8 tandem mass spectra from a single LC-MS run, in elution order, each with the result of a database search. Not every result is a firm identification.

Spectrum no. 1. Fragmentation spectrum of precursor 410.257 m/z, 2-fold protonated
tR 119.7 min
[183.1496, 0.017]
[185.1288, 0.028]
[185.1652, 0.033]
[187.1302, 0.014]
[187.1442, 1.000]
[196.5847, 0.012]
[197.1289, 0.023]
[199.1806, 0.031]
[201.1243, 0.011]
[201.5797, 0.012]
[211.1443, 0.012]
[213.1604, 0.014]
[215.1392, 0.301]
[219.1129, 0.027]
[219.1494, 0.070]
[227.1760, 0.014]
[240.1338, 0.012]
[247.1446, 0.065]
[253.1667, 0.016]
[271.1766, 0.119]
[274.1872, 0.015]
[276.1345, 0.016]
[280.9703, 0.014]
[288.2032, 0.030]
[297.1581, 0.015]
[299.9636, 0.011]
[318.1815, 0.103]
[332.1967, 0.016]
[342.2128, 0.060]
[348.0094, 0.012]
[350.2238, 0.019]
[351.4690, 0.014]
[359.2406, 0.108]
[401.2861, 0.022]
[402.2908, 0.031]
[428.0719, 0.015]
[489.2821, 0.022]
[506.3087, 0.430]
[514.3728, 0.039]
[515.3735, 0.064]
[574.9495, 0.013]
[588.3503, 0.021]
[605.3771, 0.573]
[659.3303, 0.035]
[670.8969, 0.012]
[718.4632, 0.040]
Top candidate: TLVFALR
How sure: 99%
Could also be: none close
Modified residues: none; Formula: C39H66N10O9; Monoisotopic mass: 818.5014 Da; Bonds covered: 5 of 6; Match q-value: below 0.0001; Protein match: Riboflavin biosynthesis protein RibD (ribD, Q8KEE2); Residues: 250-256; Precursor neutral mass: 818.499 Da
Ion assignments:
* 185.1288 = AL internal
* 185.1652 = LV-CO internal
* 187.1442 = a2
* 197.1289 = b2-H2O
* 213.1604 = LV internal
* 215.1392 = b2
* 219.1129 = FA internal
* 219.1494 = VF-CO internal
* 247.1446 = VF internal
* 271.1766 = y2-NH3
* 288.2032 = y2
* 318.1815 = VFA internal
* 332.1967 = FAL internal
* 342.2128 = y3-NH3
* 359.2406 = y3
* 489.2821 = y4-NH3
* 506.3087 = y4
* 588.3503 = y5-NH3
* 605.3771 = y5
* 718.4632 = y6

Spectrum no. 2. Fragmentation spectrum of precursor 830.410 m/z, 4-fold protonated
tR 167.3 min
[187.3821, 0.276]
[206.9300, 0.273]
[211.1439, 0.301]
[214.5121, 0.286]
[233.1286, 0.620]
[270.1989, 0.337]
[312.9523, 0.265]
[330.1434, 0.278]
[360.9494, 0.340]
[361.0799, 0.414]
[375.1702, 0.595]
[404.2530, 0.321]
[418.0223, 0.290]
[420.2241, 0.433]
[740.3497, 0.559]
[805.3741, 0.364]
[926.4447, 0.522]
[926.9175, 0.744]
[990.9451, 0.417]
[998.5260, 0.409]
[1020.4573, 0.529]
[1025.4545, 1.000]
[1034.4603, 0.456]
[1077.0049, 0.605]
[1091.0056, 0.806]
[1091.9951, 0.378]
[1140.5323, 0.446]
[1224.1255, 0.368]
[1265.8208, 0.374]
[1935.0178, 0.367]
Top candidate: ASRPYDVDRDGFVMGEGAGSLVIETYESAVK
How sure: 90%
Could also be: none close
Modified residues: none; Formula: C144H224N38O50S; Monoisotopic mass: 3317.5874 Da; Bonds covered: 8 of 30; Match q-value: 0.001; Protein match: 3-oxoacyl-[acyl-carrier-protein] synthase 2 (fabF, Q8KAN8); Residues: 217-247; Precursor neutral mass: 3317.611 Da
Ion assignments:
* 404.2530 = y4
* 805.3741 = b14²⁺
* 926.4447 = y8
* 926.9175 = b17²⁺
* 990.9451 = b19²⁺
* 1025.4545 = b20-H2O²⁺
* 1034.4603 = b20²⁺
* 1091.0056 = b21²⁺
* 1140.5323 = b22²⁺

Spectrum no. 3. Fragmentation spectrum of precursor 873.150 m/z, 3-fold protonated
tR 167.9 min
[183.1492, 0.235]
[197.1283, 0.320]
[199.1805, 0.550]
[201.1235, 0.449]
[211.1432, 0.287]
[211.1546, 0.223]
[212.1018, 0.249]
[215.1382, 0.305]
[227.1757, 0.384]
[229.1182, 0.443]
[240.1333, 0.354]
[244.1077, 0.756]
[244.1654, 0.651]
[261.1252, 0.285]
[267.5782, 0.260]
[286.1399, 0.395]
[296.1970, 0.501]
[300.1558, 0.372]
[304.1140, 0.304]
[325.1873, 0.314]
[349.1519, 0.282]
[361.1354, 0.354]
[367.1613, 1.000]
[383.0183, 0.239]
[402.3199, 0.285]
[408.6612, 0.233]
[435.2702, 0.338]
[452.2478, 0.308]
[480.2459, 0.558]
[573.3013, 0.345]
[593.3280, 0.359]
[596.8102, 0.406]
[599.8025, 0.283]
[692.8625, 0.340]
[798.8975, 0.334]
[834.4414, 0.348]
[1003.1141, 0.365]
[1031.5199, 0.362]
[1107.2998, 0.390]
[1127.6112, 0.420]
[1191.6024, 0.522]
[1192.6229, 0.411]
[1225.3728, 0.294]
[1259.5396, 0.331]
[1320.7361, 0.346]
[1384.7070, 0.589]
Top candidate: [-17.0265]-QPSALIAGVTIAKPPVVAAAM[+15.9949]AEDGIK
How sure: 60%
Could also be: none close
Precursor neutral mass: 2616.428 Da
Ion assignments:
* 349.1519 = b4-H2O
* 367.1613 = b4
* 452.2478 = a5
* 480.2459 = b5
* 593.3280 = b6
* 692.8625 = y14²⁺
* 1384.7070 = y14

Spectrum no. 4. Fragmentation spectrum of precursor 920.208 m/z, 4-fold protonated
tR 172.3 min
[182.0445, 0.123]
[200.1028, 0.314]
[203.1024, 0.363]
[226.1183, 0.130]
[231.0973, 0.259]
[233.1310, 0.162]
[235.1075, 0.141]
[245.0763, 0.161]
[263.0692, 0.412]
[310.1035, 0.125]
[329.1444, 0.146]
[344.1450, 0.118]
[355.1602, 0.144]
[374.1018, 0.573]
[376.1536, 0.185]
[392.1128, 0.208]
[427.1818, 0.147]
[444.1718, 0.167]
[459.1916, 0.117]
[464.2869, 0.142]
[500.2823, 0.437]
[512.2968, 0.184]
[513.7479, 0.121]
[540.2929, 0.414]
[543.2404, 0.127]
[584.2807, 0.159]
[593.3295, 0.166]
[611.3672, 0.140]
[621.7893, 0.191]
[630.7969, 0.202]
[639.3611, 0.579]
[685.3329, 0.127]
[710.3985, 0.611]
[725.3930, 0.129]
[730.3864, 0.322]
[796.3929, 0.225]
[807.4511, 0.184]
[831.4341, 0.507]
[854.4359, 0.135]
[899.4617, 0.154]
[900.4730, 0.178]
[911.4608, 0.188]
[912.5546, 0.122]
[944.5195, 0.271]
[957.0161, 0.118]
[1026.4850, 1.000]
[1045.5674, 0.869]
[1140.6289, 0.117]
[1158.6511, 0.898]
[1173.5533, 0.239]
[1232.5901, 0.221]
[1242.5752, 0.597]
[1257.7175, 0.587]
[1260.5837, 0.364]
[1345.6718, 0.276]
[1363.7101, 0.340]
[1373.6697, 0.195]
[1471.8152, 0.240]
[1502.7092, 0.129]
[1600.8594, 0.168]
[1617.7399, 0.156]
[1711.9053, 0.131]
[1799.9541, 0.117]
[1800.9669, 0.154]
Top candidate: TELRPQEGDFSIEDM[+15.9949]IAQEDVVITITHEGFIK selected as M+1
How sure: 90%
Could also be: none close
Modified residues: oxidation on M15; Formula: C161H254N40O56S; Monoisotopic mass: 3675.7978 Da; Bonds covered: 23 of 31; Precursor neutral mass: 3676.803 Da (M+1 peak)
Ion assignments:
* 200.1028 = AQ internal
* 203.1024 = a2
* 226.1183 = PQ internal
* 231.0973 = b2
* 235.1075 = FS internal
* 245.0763 = ED internal
* 263.0692 = DM[+15.9949] internal
* 329.1444 = AQE internal
* 344.1450 = EDV internal
* 355.1602 = PQE internal
* 374.1018 = EDM[+15.9949]-H2O internal
* 376.1536 = DM[+15.9949]I internal
* 392.1128 = EDM[+15.9949] internal
* 444.1718 = AQED internal
* 464.2869 = y4
* 500.2823 = b4
* 513.7479 = b9²⁺
* 593.3295 = y5
* 621.7893 = b11-H2O²⁺
* 630.7969 = b11²⁺
* 725.3930 = b6
* 730.3864 = y6
* 831.4341 = y7
* 854.4359 = b7
* 900.4730 = y16²⁺
* 911.4608 = b8
* 944.5195 = y8
* 957.0161 = y17²⁺
* 1026.4850 = b9
* 1045.5674 = y9
* 1158.6511 = y10
* 1173.5533 = b10
* 1232.5901 = a11
* 1242.5752 = b11-H2O
* 1257.7175 = y11
* 1260.5837 = b11
* 1345.6718 = a12
* 1373.6697 = b12
* 1471.8152 = y13
* 1502.7092 = b13
* 1600.8594 = y14
* 1617.7399 = b14
* 1799.9541 = y16
* 1800.9669 = y16+i

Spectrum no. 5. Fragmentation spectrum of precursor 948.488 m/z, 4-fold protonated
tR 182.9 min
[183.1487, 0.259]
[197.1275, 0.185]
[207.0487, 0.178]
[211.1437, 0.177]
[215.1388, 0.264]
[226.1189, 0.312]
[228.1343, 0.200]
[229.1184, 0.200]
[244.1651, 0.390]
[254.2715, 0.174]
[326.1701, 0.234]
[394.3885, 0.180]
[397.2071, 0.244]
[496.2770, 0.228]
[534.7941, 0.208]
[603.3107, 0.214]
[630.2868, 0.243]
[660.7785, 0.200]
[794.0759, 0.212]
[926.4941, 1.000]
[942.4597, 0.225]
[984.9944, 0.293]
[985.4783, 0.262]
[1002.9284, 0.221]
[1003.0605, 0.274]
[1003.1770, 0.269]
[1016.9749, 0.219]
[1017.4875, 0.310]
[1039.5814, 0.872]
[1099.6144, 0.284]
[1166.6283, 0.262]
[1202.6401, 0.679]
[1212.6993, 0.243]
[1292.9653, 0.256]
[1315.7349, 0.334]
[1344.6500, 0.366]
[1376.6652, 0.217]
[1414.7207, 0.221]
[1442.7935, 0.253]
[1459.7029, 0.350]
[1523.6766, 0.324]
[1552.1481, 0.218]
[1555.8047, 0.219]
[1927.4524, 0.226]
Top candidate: RLIDGEIEIYILTTQPDIAIDMNKEIIDM[+15.9949]ENR
How sure: 40%
Could also be: RLIDGEIEIYILTTQPDIAIDM[+15.9949]NKEIIDMENR (prob. 15%)
Too few site-determining ions to place the modification firmly.
Precursor neutral mass: 3789.923 Da
Ion assignments (top candidate):
* 326.1701 = PDI internal
* 397.2071 = PDIA internal
* 926.4941 = b8
* 1016.9749 = y17²⁺
* 1039.5814 = b9
* 1202.6401 = b10
* 1315.7349 = b11
* 1344.6500 = y11-CH4SO
* 1376.6652 = y23²⁺
* 1523.6766 = y12

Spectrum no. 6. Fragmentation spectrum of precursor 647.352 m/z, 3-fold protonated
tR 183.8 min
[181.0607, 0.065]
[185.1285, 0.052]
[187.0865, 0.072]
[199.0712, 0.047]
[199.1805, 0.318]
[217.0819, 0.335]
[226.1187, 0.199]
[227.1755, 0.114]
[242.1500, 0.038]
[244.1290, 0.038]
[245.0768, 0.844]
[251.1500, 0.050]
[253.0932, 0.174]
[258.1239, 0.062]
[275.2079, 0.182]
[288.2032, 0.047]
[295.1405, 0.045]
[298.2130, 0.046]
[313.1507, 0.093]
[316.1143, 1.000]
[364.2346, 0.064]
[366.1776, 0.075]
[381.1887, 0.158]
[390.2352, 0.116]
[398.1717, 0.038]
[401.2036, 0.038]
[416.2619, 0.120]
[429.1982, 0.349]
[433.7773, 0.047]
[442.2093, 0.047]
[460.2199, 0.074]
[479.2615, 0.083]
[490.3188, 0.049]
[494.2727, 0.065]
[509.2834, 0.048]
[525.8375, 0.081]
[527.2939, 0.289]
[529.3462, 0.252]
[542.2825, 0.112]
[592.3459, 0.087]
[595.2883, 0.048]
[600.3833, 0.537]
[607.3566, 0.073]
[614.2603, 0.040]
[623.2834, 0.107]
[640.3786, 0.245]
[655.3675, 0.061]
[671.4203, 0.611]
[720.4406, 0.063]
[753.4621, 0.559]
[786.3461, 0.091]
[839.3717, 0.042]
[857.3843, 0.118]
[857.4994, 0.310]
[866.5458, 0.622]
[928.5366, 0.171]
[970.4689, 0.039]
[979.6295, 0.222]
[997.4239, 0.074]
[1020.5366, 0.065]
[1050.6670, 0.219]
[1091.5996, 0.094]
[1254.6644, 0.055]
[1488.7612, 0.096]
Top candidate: LIPQSFYYAWAALQLR
How sure: 99%
Could also be: none close
Modified residues: none; Formula: C95H138N22O22; Monoisotopic mass: 1939.0356 Da; Bonds covered: 11 of 15; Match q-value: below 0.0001; Protein match: Threonine synthase (thrC, Q8KAW6); Residues: 221-236; Precursor neutral mass: 1939.034 Da
Ion assignments:
* 199.1805 = a2
* 227.1755 = b2
* 288.2032 = y2
* 295.1405 = PQS-H2O internal
* 313.1507 = PQS internal
* 398.1717 = SFY internal
* 416.2619 = y3
* 460.2199 = PQSF internal
* 529.3462 = y4
* 600.3833 = y5
* 623.2834 = PQSFY internal
* 671.4203 = y6
* 786.3461 = PQSFYY internal
* 857.4994 = y7
* 928.5366 = y8
* 1091.5996 = y9
* 1254.6644 = y10
* 1488.7612 = y12

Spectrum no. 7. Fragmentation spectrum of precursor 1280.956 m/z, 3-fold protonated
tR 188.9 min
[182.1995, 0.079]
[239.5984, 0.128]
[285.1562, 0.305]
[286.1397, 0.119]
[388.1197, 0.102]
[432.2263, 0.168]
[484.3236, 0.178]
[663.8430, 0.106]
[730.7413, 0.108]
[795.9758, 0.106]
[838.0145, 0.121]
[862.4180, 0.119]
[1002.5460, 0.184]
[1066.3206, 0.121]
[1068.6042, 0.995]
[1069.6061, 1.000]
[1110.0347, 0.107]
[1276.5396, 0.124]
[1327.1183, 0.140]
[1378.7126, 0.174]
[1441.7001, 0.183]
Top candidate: GVQFMLDAVIDYLASPVDDGEVEGHDPKTEEPIVR
How sure: 60%
Could also be: none close
Precursor neutral mass: 3839.846 Da
Ion assignments:
* 285.1562 = b3
* 286.1397 = DAV internal
* 432.2263 = b4
* 484.3236 = y4
* 862.4180 = b8
* 1068.6042 = y9
* 1069.6061 = y9+i

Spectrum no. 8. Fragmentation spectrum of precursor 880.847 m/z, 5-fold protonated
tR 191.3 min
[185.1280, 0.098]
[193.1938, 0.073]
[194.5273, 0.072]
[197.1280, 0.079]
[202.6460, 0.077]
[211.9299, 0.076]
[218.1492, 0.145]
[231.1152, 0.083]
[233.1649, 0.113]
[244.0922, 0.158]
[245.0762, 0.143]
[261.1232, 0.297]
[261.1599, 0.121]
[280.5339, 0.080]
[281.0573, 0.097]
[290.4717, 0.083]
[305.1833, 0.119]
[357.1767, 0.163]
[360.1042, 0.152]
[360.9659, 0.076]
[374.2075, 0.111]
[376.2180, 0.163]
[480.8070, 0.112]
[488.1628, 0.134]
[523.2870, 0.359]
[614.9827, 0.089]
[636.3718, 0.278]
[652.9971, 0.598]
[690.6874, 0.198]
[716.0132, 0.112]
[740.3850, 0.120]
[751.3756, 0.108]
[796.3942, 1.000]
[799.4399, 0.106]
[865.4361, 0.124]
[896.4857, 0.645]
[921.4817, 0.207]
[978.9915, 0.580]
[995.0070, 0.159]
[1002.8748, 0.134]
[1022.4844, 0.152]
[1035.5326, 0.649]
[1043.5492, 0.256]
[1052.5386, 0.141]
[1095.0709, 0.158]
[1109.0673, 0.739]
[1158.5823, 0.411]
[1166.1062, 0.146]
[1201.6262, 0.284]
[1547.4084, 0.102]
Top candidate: IDRPQADPEKVHDQVLDLFIALGADEDQLDFPYIFASAK
How sure: 90%
Could also be: none close
Modified residues: none; Formula: C200H303N49O63; Monoisotopic mass: 4399.2012 Da; Bonds covered: 16 of 38; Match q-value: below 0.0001; Protein match: Large ribosomal subunit assembly factor BipA (typA, Q8KCJ5); Residues: 132-170; Precursor neutral mass: 4399.199 Da
Ion assignments:
* 185.1280 = IA internal
* 218.1492 = y2
* 233.1649 = LF-CO internal
* 244.0922 = DQ internal
* 245.0762 = DE internal
* 261.1232 = PY internal
* 261.1599 = LF internal
* 305.1833 = y3
* 357.1767 = DQL internal
* 360.1042 = DED internal
* 374.2075 = PYI internal
* 376.2180 = y4
* 488.1628 = DEDQ internal
* 523.2870 = y5
* 636.3718 = y6
* 652.9971 = b17³⁺
* 690.6874 = b18³⁺
* 751.3756 = b13²⁺
* 796.3942 = b7
* 799.4399 = y7
* 896.4857 = y8
* 921.4817 = b16²⁺
* 978.9915 = b17²⁺
* 1022.4844 = b9
* 1035.5326 = b18²⁺
* 1043.5492 = y9
* 1109.0673 = b19²⁺
* 1158.5823 = y10

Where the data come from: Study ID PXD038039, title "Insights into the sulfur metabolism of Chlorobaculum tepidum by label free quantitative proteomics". The sample comes from Chlorobaculum tepidum TLS. Conditions of this sample: material: whole cell lysate; time: 40 hours post incubation. Digest: trypsin. Dissociation method: HCD.